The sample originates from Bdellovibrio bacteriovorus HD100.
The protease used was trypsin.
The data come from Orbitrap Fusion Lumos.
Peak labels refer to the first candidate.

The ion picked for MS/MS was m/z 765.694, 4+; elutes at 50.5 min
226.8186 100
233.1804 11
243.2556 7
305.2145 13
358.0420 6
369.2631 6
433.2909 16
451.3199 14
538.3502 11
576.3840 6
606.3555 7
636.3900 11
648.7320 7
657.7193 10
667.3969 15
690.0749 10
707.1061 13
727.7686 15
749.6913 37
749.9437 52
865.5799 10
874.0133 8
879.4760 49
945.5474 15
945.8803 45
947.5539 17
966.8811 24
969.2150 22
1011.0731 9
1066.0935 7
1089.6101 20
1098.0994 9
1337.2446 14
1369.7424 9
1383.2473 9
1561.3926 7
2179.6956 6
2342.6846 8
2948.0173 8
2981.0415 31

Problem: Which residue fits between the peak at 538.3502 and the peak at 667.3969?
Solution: Observed difference: 129.0467. Matching residue: glutamate (E). Residue mass: 129.0426.

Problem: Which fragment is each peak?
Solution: 305.21 cleaved tag, 369.26 b1^2, 433.29 b2^2, 451.32 y1, 538.35 y2, 657.72 b9^3, 667.40 y3, 690.07 b10^3, 727.77 b11^3, 749.69 p-64^4, 749.94 p-64^4+i, 865.58 b2, 879.48 y5, 1066.09 y14-64^2, 1089.61 y7, 1098.10 y14^2

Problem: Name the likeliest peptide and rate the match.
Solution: [+304.2071]-K[+304.2071]QPM[+15.9949]TVDNK[+304.2071]PLPDESK[+304.2071] - 99%

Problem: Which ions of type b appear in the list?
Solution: b1, b2, b9, b10 and b11.

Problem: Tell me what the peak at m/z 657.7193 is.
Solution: The peak at m/z 657.7193 belongs to b9^3, i.e. the first 9 residues (KQPMTVDNK), charge 3+.

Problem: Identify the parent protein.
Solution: Lipoprotein (Bd3070, Q6MIS8), residues 481 to 496.

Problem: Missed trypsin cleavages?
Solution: The count is 1, after K1.